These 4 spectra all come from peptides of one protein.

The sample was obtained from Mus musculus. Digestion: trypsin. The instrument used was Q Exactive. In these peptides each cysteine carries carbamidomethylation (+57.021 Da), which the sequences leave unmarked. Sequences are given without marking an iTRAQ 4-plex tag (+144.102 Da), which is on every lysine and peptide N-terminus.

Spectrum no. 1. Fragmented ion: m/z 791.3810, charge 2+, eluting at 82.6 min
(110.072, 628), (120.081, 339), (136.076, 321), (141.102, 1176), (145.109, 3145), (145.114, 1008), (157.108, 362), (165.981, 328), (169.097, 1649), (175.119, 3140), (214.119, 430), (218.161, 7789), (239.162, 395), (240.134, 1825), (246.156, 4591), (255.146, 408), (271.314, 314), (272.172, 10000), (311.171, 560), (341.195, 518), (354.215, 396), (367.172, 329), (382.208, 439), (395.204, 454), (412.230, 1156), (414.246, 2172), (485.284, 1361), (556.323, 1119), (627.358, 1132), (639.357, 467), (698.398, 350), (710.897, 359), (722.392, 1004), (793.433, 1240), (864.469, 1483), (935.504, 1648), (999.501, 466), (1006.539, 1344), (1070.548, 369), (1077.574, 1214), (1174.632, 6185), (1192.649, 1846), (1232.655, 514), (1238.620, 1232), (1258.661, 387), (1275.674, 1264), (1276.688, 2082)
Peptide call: TPAAAAAM[Oxidation]NLAS[Phospho]PR
P(correct): 0.99
What each peak is:
- 272.17: y2
- 218.16: a1
- 246.16: b1
- 145.11: whole tag
- 175.12: y1
- 414.25: b3
- 240.13: int. PAA
- 169.10: int. PA
- 485.28: b4
- 1238.62: y13-H3PO4
- 141.10: int. PA-CO
- 412.23: y4-H3PO4
- 627.36: b6
- 556.32: b5
- 311.17: int. PAAA
- 341.20: y3-H3PO4
- 639.36: y6-H3PO4
- 999.50: y10-H3PO4
- 382.21: int. PAAAA
- 214.12: int. AAA
- 255.15: y2-NH3
- 1070.55: y11-H3PO4
- 157.11: y1-H2O
- 698.40: b7

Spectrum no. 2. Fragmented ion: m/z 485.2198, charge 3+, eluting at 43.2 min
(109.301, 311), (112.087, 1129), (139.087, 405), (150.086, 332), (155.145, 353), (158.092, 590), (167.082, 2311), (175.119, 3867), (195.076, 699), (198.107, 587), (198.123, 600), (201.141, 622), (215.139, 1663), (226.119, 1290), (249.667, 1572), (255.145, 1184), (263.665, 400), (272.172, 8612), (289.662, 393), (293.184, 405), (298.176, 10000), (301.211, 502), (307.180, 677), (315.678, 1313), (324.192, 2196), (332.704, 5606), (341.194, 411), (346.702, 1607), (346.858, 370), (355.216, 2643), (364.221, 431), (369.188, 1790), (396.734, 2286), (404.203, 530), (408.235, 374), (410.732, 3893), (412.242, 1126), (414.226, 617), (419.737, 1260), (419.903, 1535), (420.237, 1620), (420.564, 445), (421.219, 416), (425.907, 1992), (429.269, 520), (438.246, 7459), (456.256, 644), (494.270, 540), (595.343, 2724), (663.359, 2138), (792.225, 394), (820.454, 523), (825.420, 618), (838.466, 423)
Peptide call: RQPS[Phospho]PQPS[Phospho]PR
P(correct): 0.99
What each peak is:
- 298.18: b4-H3PO4++
- 272.17: y2
- 438.25: y4-H3PO4
- 410.73: b6-H3PO4++
- 175.12: y1
- 595.34: b4-H3PO4
- 663.36: y6-H3PO4
- 215.14: b2++
- 346.70: b5-H3PO4++
- 226.12: int. QP
- 255.15: y2-NH3
- 112.09: imm R-NH3
- 412.24: b2-NH3
- 198.12: int. QP-CO
- 158.09: y1-NH3
- 820.45: b6-H3PO4
- 429.27: b2
- 301.21: b1
- 341.19: y3-H3PO4
- 263.67: b3++

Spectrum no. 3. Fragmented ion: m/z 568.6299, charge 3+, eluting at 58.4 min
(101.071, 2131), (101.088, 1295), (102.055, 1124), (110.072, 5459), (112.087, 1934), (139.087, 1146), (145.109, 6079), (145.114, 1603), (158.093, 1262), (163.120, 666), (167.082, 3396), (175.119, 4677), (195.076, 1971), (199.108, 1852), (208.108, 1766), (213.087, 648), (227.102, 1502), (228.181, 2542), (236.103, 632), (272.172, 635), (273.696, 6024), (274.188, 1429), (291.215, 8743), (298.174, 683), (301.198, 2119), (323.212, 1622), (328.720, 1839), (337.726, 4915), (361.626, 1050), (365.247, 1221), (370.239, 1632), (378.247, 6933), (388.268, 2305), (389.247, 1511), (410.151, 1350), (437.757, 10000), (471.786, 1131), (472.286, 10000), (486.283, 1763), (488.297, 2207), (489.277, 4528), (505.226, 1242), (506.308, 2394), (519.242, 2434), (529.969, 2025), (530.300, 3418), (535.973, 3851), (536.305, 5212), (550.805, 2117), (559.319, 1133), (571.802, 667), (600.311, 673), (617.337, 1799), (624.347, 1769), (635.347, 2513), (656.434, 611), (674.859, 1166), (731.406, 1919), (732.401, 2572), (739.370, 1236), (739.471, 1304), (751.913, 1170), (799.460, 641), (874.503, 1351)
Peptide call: LKSGMS[Phospho]PEQSK
P(correct): 0.85
Not ruled out: LKS[Phospho]GMSPEQSK (0.10)
What each peak is (top candidate):
- 437.76: b6-H3PO4++
- 291.22: y1
- 378.25: y2
- 145.11: whole tag
- 536.31: precursor-H3PO4+++ iso1
- 337.73: b4++
- 489.28: y3-NH3
- 535.97: precursor-H3PO4+++
- 732.40: y5
- 635.35: y4
- 506.31: y3
- 488.30: y3-H2O
- 101.07: imm Q
- 550.81: b8-H3PO4++
- 328.72: b4-H2O++
- 617.34: y4-H2O
- 486.28: b7-H3PO4++
- 274.19: y1-NH3
- 874.50: b6-H3PO4
- 674.86: y10-H3PO4++
- 102.06: imm E
- 656.43: b4-H2O

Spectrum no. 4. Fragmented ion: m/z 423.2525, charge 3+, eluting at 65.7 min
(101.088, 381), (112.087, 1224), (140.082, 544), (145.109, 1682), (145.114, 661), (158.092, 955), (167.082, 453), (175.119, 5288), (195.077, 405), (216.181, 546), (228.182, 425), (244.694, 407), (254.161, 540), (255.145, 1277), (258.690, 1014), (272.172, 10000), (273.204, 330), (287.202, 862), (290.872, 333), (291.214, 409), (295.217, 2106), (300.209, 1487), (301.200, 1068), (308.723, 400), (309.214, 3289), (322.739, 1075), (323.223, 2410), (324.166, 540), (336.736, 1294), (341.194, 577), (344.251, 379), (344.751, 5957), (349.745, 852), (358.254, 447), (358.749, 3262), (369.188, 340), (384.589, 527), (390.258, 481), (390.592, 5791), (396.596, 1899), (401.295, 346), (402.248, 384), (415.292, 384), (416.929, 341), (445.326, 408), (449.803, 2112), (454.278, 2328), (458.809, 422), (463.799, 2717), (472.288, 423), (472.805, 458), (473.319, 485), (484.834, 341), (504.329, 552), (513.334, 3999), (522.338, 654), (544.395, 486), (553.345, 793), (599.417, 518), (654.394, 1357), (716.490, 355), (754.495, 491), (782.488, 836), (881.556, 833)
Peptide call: VKTVIS[Phospho]PR
P(correct): 0.99
What each peak is:
- 272.17: y2
- 390.59: precursor-H3PO4+++
- 175.12: y1
- 309.21: b3++
- 358.75: b4++
- 463.80: y7-H3PO4++
- 454.28: y4-H3PO4
- 449.80: b6-H3PO4++
- 145.11: whole tag
- 300.21: b3-H2O++
- 654.39: y6-H3PO4
- 255.15: y2-NH3
- 112.09: imm R-NH3
- 258.69: b2++
- 158.09: y1-NH3
- 349.75: b4-H2O++
- 553.35: y5-H3PO4
- 341.19: y3-H3PO4
- 216.18: a1
- 254.16: y2-H2O
- 599.42: b3-H2O
- 473.32: int. KTV
- 415.29: b5++
- 716.49: b4

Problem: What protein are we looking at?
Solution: Serine/arginine repetitive matrix protein 2 (Srrm2, Q8BTI8).